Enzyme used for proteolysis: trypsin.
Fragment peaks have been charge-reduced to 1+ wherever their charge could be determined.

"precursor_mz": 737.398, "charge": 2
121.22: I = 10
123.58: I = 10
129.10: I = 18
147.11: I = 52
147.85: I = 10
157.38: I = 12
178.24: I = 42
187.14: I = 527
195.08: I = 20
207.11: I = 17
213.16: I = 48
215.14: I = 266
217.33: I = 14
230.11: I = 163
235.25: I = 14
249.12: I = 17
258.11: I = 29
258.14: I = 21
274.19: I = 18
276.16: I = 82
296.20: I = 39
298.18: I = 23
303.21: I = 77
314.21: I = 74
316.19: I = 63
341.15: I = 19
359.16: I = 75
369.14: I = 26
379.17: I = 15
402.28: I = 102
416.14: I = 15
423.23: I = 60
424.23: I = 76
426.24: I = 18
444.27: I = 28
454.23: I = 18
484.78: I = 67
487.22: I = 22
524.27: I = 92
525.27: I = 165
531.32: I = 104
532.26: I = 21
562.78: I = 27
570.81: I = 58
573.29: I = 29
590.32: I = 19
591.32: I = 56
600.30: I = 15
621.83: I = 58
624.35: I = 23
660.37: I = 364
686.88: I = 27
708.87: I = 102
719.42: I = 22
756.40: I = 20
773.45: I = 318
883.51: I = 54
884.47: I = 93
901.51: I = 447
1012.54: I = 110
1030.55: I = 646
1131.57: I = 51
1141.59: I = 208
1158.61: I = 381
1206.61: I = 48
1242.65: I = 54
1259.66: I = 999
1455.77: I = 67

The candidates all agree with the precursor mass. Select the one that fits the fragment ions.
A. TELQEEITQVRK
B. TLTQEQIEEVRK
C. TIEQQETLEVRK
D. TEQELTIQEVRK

Chosen: B (TLTQEQIEEVRK). Matches among the b and y ions: 4 for A, 13 for B, 8 for C and 6 for D.

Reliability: secure
Annotation: 1259.66 -> y10, 1030.55 -> y8, 187.14 -> a2, 901.51 -> y7, 1158.61 -> y9, 660.37 -> y5, 773.45 -> y6, 215.14 -> b2, 1141.59 -> y9-NH3, 230.11 -> int TQ, 1012.54 -> y8-H2O, 531.32 -> y4, 402.28 -> y3, 303.21 -> y2, 359.16 -> int TQE, 316.19 -> b3, 570.81 -> y9-H2O^2, 883.51 -> y7-H2O, 147.11 -> y1, 258.11 -> int QE, 686.88 -> y11^2, 298.18 -> b3-H2O, 341.15 -> int TQE-H2O, 426.24 -> b4-H2O, 129.10 -> y1-H2O